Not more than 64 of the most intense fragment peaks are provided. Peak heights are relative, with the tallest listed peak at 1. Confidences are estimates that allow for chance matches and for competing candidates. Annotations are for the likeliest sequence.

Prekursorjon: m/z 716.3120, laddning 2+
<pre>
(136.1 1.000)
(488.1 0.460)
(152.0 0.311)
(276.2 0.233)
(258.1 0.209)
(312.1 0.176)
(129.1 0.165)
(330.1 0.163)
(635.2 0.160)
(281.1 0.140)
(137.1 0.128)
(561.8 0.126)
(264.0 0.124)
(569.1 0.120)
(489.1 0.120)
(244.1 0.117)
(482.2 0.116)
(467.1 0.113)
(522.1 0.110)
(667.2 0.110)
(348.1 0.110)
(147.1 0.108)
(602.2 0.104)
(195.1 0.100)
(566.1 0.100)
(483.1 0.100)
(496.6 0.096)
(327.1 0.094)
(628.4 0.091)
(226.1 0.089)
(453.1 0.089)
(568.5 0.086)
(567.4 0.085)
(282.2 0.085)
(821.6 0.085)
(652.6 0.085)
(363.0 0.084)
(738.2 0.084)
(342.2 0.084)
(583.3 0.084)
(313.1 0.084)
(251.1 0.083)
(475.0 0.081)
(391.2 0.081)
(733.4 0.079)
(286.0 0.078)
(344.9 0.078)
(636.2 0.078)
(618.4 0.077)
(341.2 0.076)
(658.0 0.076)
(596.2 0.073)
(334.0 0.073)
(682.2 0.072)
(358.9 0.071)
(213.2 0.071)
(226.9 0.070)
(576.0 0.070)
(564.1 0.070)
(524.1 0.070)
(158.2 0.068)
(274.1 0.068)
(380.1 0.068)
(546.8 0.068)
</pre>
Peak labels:
- 147.1: y1
- 276.2: y2
- 391.2: y3
- 488.1: y4
- 738.2: y6
- 567.4: y9++
- 129.1: y1-H2O
- 583.3: y5-H2O
- 195.1: b2-NH3
- 281.1: b3-H2O
- 380.1: b4-H2O
- 467.1: b5-H3PO4
- 596.2: b6-H3PO4
- 733.4: b7-H3PO4
- 489.1: y4 13C
Likeliest peptide: NPSVS[+79.9663]EHLPDEK, medium, 75% / NPS[+79.9663]VSEHLPDEK, very low, 25%
The doubt is over which residue is modified.
Protein: Pericentriolar material 1 protein (Pcm1, Q9R0L6)
Residues: 382-393
Measured neutral mass: 1430.609 Da

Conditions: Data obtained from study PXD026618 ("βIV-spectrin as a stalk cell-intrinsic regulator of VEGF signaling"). The sample originates from Mus musculus. The sample: material: endothelial cells; extract: phosphopeptide enrichment, TiO2. MS/MS acquired on Orbitrap Fusion Lumos. Low-resolution MS/MS; allow 0.5 m/z on fragment masses.